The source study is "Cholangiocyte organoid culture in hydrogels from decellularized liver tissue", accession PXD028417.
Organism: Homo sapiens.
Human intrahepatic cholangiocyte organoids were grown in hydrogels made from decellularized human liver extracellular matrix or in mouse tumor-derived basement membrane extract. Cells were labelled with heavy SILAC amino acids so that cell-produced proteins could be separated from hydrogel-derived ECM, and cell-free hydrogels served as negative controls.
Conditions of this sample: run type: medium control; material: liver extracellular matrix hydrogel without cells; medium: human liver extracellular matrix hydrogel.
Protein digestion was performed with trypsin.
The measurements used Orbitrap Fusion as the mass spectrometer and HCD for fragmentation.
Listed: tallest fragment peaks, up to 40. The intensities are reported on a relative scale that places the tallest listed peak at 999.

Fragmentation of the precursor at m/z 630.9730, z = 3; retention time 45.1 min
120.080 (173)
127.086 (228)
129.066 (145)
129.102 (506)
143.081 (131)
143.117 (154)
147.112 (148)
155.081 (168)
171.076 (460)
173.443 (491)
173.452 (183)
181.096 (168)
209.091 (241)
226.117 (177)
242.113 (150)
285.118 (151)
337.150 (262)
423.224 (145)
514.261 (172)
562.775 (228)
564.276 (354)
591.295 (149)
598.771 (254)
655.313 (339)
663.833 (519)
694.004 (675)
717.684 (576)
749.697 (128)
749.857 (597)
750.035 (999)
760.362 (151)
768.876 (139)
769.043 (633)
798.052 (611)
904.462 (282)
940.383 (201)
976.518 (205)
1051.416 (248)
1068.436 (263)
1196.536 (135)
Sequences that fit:
1) EPQNLIKQNC(+57.02)DQFEK	0.99
Modified residues: carbamidomethylation on C10; Calculated monoisotopic mass: 1889.8942 Da; Error: +1.6 ppm; From protein: Albumin (ALB, P02769); Protein's organism: Bos taurus; Cleavage: one end was not made by the enzyme; Order not fixed by the main ion series: E1-Q3, N4-L5, N9-Q12, F13-E14
What each peak is: 129.102 y1-H2O | 564.276 b5-H2O | 655.313 y10²⁺ | 1068.436 y8 | 337.150 b3-H2O | 598.771 y9²⁺ | 1051.416 y8-NH3 | 209.091 b2-H2O | 940.383 y7 | 120.080 Imm-F | 760.362 y12-NH3²⁺ | 147.112 y1 | 423.224 y3 | 768.876 y12²⁺ | 1196.536 y9